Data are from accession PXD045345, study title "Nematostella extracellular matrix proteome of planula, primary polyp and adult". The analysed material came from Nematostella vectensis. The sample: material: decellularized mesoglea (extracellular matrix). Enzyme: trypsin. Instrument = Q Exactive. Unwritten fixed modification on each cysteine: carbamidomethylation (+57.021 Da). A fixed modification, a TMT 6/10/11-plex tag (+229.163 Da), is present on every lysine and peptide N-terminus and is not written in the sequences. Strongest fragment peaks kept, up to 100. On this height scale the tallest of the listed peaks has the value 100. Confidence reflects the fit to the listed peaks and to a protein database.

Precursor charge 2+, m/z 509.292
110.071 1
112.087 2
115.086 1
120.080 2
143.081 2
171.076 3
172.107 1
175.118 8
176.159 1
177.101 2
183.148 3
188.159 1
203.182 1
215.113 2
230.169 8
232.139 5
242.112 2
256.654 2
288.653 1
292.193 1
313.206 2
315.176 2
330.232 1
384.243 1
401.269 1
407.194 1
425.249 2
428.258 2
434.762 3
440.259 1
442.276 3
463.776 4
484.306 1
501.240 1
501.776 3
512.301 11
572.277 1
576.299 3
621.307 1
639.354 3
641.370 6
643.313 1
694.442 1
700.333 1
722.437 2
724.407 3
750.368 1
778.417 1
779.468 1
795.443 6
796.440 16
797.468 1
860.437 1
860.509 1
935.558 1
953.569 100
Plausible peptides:
1. M[+15.9949]AQPIGR 90%
Modified residues: oxidation on M1 | Molecular formula: C40[13C]4H77N12[15N]O12S | Matched intensity: 22% | Cleavages seen: 4 of 6 | Source protein: Calponin-homology (CH) domain-containing protein (NEMVEDRAFT_v1g211305, A7SF38) | Residues: 1838-1844 | Species: Nematostella vectensis
Fragment matches:
175.118  y1 +R
232.139  y2 +G
442.276  y4 +PI
641.370  y6 +AQ
576.299  b3 +M[+15.9949]AQ
215.113  y2-17
425.249  y4-17
384.243  b2-64
512.301  b3-64
722.437  b5-64
112.087  immonium R-17
230.169  whole tag